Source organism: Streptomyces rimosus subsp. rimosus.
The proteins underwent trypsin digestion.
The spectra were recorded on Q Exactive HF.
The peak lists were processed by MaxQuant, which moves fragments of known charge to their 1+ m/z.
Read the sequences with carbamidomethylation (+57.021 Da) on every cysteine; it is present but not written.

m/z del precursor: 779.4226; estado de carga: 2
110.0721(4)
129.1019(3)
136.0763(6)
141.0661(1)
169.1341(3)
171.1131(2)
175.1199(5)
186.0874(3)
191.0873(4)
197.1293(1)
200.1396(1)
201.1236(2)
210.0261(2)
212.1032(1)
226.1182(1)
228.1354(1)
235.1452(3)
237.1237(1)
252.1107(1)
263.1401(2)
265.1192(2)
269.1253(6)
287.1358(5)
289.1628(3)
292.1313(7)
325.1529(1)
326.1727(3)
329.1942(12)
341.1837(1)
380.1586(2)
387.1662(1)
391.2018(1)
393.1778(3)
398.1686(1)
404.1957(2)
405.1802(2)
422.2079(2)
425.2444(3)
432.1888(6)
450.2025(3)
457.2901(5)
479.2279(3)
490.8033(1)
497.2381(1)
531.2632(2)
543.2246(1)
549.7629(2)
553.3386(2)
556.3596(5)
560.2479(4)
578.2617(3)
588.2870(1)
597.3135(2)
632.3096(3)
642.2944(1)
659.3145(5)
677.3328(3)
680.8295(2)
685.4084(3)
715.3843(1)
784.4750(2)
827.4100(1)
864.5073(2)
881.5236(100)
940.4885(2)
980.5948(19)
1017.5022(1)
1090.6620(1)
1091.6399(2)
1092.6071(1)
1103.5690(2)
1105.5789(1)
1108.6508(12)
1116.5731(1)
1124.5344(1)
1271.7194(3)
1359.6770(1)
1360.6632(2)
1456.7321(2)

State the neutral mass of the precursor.
It is 1556.831 Da, since (m/z − 1.00728) × 2 gives that value.

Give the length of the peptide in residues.
Its length is 15 residues.

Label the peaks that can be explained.
y1 +R: 175.1199
y3 +PG: 329.1942
y4 +K: 457.2901
y5 +V: 556.3596
y6 +E: 685.4084
y7 +V: 784.4750
y8 +P: 881.5236
y9 +V: 980.5948
y9++: 490.8033
y10 +Q: 1108.6508
y11 +Y: 1271.7194
b3 +GGA: 186.0874
b4 +T: 287.1358
b5 +Y: 450.2025
b6 +Q: 578.2617
b7 +V: 677.3328
y8-NH3: 864.5073
y10-H2O: 1090.6620
y10-NH3: 1091.6399
b4-H2O: 269.1253
b5-H2O: 432.1888
b6-H2O: 560.2479
b7-H2O: 659.3145
a5: 422.2079
internal VP-CO: 169.1341
internal VP: 197.1293
internal QV-CO: 200.1396
internal QV: 228.1354
internal TY-CO: 237.1237
internal TY: 265.1192
internal YQ: 292.1313
internal PVE: 326.1727
internal YQV: 391.2018
internal TYQ: 393.1778
internal VPVE: 425.2444
internal PVEVK: 553.3386
immonium Y: 136.0763

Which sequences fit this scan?
GGATYQVPVEVKPGR
Certainty: near certain, 99%

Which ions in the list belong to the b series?
b3, b4, b5, b6 and b7.

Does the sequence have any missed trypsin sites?
Count: 0.

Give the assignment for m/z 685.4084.
The ion y6 accounts for m/z 685.4084: the last 6 residues (EVKPGR), charge 1+.